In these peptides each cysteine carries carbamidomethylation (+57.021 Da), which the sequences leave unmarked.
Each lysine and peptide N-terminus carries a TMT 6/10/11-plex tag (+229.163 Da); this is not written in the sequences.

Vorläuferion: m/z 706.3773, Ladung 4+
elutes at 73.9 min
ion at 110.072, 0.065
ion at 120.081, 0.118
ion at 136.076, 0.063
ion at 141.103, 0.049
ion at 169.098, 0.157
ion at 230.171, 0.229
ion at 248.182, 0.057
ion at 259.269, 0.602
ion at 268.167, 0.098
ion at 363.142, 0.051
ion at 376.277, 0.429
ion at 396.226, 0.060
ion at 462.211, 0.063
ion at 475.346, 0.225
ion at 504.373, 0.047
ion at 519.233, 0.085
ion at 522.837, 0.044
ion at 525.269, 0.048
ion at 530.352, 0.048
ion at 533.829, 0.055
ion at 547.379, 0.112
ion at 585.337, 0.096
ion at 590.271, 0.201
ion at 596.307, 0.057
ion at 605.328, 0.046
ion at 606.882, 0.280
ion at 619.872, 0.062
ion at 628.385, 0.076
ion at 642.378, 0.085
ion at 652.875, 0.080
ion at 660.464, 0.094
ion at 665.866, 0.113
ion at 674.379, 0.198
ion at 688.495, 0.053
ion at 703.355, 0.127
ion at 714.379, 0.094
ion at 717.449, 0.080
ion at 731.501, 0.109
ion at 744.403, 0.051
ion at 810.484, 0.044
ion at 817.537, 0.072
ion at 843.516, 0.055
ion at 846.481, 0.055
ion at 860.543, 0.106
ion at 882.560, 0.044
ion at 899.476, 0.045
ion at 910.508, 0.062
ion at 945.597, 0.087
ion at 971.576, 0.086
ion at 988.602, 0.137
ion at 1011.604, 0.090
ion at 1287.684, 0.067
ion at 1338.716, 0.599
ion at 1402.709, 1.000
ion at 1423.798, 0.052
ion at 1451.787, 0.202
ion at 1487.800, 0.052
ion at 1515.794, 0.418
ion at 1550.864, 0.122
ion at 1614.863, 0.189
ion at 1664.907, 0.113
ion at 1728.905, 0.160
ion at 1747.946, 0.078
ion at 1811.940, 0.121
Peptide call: GKTHEM(ox)EDLVNTFENQVK
Match confidence: almost certain
Modifications: oxidation on M6 | Molecular formula: C114[13C]12H203N28[15N]3O39S | Share of listed intensity explained: 49% | Bond coverage: 10 of 17 | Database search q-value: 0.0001 | Protein's organism: Bacillus subtilis | Precursor neutral mass: 2821.480 Da | Residues whose order the peaks leave open: G1-H4, M6-E7, T12-E14, N15-Q16
Marked peaks: 376.277 y1, 475.346 y2, 717.449 y4, 882.560 b4, 1011.604 b5, 1287.684 b7, 1402.709 b8, 1515.794 b9, 1614.863 b10, 1728.905 b11, 1338.716 b8-64, 1451.787 b9-64, 1550.864 b10-64, 1664.907 b11-64, 1487.800 a9, 110.072 immonium H, 120.081 immonium F, 230.171 whole tag

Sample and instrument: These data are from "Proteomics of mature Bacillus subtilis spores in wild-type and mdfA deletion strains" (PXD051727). The analysed material came from Bacillus subtilis PY79. Conditions of this sample: strain: PY79; material: mature spores; extract: high pH reversed-phase peptide fraction; fraction: 3. Digestion enzyme: trypsin. Spectra from Orbitrap Fusion.